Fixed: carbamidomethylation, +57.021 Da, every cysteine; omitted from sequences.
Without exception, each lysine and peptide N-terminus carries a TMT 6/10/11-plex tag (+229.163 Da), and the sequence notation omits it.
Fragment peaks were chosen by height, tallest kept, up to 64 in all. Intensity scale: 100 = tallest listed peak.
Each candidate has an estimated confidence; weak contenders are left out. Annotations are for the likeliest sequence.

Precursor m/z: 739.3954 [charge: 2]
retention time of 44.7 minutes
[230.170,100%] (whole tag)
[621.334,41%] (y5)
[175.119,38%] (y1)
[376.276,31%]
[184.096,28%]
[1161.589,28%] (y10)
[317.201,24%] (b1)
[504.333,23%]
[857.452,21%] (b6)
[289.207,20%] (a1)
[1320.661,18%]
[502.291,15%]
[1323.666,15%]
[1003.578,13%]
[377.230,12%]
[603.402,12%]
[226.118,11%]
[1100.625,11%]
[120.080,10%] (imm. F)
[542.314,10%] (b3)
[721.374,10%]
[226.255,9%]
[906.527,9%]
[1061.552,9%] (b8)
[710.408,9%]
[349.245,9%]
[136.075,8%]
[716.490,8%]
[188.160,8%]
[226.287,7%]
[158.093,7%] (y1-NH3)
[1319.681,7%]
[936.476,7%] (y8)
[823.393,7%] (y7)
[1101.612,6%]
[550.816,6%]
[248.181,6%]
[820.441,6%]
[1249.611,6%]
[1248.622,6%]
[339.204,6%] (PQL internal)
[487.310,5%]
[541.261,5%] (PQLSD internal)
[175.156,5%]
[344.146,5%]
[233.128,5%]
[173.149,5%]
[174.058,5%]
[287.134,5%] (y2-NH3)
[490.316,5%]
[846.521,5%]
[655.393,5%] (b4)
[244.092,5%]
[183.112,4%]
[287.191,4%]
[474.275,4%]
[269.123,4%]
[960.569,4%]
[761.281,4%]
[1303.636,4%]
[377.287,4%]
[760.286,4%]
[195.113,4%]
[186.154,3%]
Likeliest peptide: SPQLSDFGLER
Match confidence: confident, 99%
Theoretical neutral mass: 1476.7775 Da; Precursor error: -0.9 ppm; Explained intensity: 47%; Bonds covered: 6 of 10; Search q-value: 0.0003; Organism: Homo sapiens

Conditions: Taxon: Homo sapiens. Sample conditions: strain: SaOS-2; material: osteosarcoma cells; tmt mix: MST4 overexpression and empty vector control, three replicates each. enzyme=trypsin. MS instrument: Orbitrap Fusion | fragmentation: HCD.